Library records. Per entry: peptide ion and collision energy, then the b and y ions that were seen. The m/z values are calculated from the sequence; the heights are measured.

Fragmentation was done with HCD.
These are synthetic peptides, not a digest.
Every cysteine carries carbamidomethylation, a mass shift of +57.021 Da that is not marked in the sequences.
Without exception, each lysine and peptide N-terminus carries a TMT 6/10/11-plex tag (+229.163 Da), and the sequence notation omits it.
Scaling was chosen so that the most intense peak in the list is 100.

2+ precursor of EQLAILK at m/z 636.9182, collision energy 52
359.213;100.0 = b1|376.276;26.0 = y1|487.271;94.0 = b2|489.360;17.0 = y2|600.355;40.0 = b3|602.444;3.0 = y3|671.393;23.0 = b4|673.481;3.0 = y4|784.477;2.0 = b5

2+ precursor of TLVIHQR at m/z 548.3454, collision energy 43
175.119;83.2 = y1|303.178;14.7 = y2|331.218;24.2 = b1|440.236;12.6 = y3|444.302;42.1 = b2|543.370;100.0 = b3|553.320;9.5 = y4|652.389;12.6 = y5|656.454;63.1 = b4|765.473;15.8 = y6

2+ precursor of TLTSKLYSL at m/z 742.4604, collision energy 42
132.102;2.0 = y1|219.134;7.0 = y2|331.218;100.0 = b1|444.302;53.0 = b2|495.323;75.0 = b5^2|545.350;47.0 = b3|551.865;48.0 = b6^2|632.382;27.0 = b4|633.397;29.0 = b7^2|676.913;9.0 = b8^2|
852.539;8.0 = y5|939.571;15.0 = y6|989.640;2.0 = b5|1040.619;14.0 = y7|1153.703;11.0 = y8

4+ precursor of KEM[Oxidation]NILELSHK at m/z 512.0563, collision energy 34
257.171;100.0 = y2^2|300.687;46.1 = y3^2|357.229;26.9 = y4^2|358.739;7.7 = b2^2|376.276;92.3 = y1|421.750;3.8 = y5^2|432.257;7.7 = b3^2|478.292;11.5 = y6^2|489.278;46.1 = b4^2|513.335;73.1 = y2|
545.820;53.9 = b5^2|600.367;53.9 = y3|602.362;38.5 = b6^2|666.883;100.0 = b7^2|713.451;11.5 = y4|723.426;23.1 = b8^2|766.942;15.4 = b9^2|842.493;7.7 = y5

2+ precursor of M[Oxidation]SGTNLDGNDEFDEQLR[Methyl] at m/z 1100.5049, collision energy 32
189.135;39.0 = y1|302.219;5.0 = y2|377.206;21.0 = b1|430.277;22.0 = y3|464.238;8.0 = b2|521.259;4.0 = b3|559.320;92.0 = y4|622.307;7.0 = b4|674.347;7.0 = y5|736.350;11.0 = b5|
821.415;17.0 = y6|849.434;10.0 = b6|912.406;1.0 = y16^2|950.458;52.0 = y7|964.461;38.0 = b7|1021.482;2.0 = b8|1065.485;8.0 = y8|1135.525;4.0 = b9|1179.528;4.0 = y9|1236.549;100.0 = y10|
1250.552;10.0 = b10|1351.576;20.0 = y11|1379.595;5.0 = b11|1464.660;9.0 = y12|1526.663;2.0 = b12|1578.703;18.0 = y13|1641.690;8.0 = b13|1679.751;4.0 = y14|1736.772;12.0 = y15|1770.733;1.0 = b14|
1823.804;11.0 = y16

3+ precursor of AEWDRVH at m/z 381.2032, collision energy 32
156.077;68.0 = y1|206.127;10.0 = y3^2|255.145;8.0 = y2|263.640;2.0 = y4^2|301.207;41.0 = b1|356.680;5.0 = y5^2|411.246;17.0 = y3|430.250;73.0 = b2|444.232;100.0 = b5^2|493.766;7.0 = b6^2|
526.273;41.0 = y4|616.329;6.0 = b3|712.353;13.0 = y5|731.356;19.0 = b4|841.395;4.0 = y6

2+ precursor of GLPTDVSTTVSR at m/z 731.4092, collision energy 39
175.119;39.0 = y1|262.151;9.0 = y2|287.192;100.0 = b1|361.219;6.0 = y3|400.276;91.0 = b2|462.267;5.0 = y4|497.328;1.0 = b3|531.775;1.0 = y10^2|563.315;4.0 = y5|598.376;5.0 = b4|
650.347;7.0 = y6|713.403;56.0 = b5|749.415;51.0 = y7|812.472;10.0 = b6|864.442;4.0 = y8|899.504;6.0 = b7|965.490;5.0 = y9|1000.551;3.0 = b8|1062.543;44.0 = y10|1101.599;3.0 = b9|
1175.627;4.0 = y11|1200.667;1.0 = b10|1287.699;5.0 = b11

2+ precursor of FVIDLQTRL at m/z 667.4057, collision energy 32
288.203;2.0 = y2|377.239;25.0 = b1|389.251;2.0 = y3|476.307;19.0 = b2|517.309;11.0 = y4|589.391;11.0 = b3|601.858;23.0 = b8^2|630.393;95.0 = y5|704.418;100.0 = b4|745.420;8.0 = y6|
817.502;11.0 = b5|858.504;11.0 = y7|945.561;11.0 = b6|957.573;18.0 = y8|1046.608;4.0 = b7

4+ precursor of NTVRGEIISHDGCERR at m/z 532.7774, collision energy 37
166.114;22.2 = y2^2|175.119;36.5 = y1|331.220;3.2 = y2|339.161;100.0 = y5^2|350.719;6.3 = b4^2|396.674;1.6 = y6^2|443.751;14.3 = b6^2|445.261;14.3 = b2|446.256;4.8 = b10^3|465.204;3.2 = y7^2|
484.598;9.5 = b11^3|500.293;11.1 = b7^2|508.720;7.9 = y8^2|544.329;4.8 = b3|556.835;9.5 = b8^2|565.262;9.5 = y9^2|600.351;28.6 = b9^2|621.804;4.8 = y10^2|651.997;17.5 = b15^3|677.315;6.3 = y5|
714.836;7.9 = y12^2|726.394;42.8 = b11^2|899.441;4.8 = b14^2